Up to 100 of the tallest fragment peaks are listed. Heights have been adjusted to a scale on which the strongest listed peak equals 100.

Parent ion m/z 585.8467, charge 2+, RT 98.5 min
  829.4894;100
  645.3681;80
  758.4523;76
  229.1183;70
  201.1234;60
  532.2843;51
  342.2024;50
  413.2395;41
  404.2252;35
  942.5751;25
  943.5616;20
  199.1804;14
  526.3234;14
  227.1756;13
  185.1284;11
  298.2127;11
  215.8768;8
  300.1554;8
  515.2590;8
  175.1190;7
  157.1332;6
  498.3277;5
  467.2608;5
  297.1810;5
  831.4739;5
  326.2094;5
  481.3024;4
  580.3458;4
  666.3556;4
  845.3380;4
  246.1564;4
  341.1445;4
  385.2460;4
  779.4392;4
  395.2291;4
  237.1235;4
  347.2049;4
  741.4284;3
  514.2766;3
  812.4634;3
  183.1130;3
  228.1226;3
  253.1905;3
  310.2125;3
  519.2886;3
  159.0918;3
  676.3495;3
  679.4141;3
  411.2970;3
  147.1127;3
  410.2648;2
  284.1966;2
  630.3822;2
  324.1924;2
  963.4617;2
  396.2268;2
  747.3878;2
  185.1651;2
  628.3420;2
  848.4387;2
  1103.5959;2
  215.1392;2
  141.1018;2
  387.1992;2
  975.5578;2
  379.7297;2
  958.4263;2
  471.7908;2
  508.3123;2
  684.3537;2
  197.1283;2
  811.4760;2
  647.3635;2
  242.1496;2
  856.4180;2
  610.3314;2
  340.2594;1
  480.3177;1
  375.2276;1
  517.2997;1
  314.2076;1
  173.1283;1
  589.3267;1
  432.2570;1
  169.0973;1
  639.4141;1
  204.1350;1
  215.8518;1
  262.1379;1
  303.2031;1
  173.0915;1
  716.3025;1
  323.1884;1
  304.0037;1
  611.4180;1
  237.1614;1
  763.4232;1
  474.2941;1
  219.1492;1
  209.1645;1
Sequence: DLLALLQGTAR
Match probability: 99%
Modified residues: none
Molecular formula: C51H91N15O16
Monoisotopic mass: 1169.6768 Da
Precursor error: +1.7 ppm
Explained intensity: 78%
Bond coverage: 9 of 10
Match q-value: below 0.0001
Order not shown by the fragments: D1-L2
Peak labels:
157.13: internal LA-CO
173.09: internal TA
175.12: y1
185.13: internal LA
201.12: a2
229.12: b2
242.15: internal LQ
246.16: y2
298.21: internal LLA
314.21: a3
323.19: y6 2+
324.19: b3-H2O
342.20: b3
347.20: y3
379.73: y7 2+
385.25: a4
387.20: y4-NH3
395.23: b4-H2O
404.23: y4
413.24: b4
471.79: y9 2+
498.33: a5
508.31: b5-H2O
514.28: y5-H2O
515.26: y5-NH3
526.32: b5
532.28: y5
628.34: y6-NH3
639.41: b6
645.37: y6
741.43: y7-NH3
758.45: y7
811.48: y8-H2O
812.46: y8-NH3
829.49: y8
942.58: y9
Probable co-eluting peptide: ILLAELEQLK (2+, m/z 585.36): y1 147.11, b2 227.18, b3 340.26, b4 411.30, y4 517.30, y5 630.38

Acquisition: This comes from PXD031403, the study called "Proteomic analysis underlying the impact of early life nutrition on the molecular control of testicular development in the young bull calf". The material is from Bos taurus. Conditions of this sample: material: testes parenchyma. The digesting enzyme was trypsin. Which instrument and fragmentation? Q Exactive and HCD.